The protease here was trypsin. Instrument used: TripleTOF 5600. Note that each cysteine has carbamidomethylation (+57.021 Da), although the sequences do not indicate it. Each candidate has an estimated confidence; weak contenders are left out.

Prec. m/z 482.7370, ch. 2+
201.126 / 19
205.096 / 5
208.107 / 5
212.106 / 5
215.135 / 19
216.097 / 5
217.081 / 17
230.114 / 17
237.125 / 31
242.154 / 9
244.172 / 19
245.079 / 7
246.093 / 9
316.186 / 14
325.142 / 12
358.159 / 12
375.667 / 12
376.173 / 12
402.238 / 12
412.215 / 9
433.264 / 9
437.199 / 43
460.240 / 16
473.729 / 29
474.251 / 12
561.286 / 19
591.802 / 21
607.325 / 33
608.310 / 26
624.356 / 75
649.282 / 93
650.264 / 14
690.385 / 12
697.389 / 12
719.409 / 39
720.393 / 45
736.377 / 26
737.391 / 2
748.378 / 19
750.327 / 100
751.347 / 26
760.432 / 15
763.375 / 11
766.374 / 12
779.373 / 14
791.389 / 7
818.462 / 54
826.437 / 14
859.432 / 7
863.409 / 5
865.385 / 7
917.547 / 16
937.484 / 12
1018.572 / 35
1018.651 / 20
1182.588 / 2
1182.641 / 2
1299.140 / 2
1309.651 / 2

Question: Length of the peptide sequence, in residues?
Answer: Peptide length = 8 residues.

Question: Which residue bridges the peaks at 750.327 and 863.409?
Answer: A residue mass of 113.084, that of leucine or isoleucine (L/I), matches the observed gap of 113.082.

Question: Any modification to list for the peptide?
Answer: No modification to report.

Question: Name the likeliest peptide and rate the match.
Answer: TITPDMMR - strong

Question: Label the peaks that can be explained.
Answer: {"750.327": "y6", "649.282": "y5", "437.199": "y3", "473.729": "precursor-H2O^2", "316.186": "b3", "325.142": "y5^2", "375.667": "y6^2", "863.409": "y7"}

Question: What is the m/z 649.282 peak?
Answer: Peak m/z 649.282 -> y5: the last 5 residues (PDMMR), charge 1+.

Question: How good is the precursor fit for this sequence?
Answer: From the calculated m/z, 482.7332, an error of +7.9 ppm follows.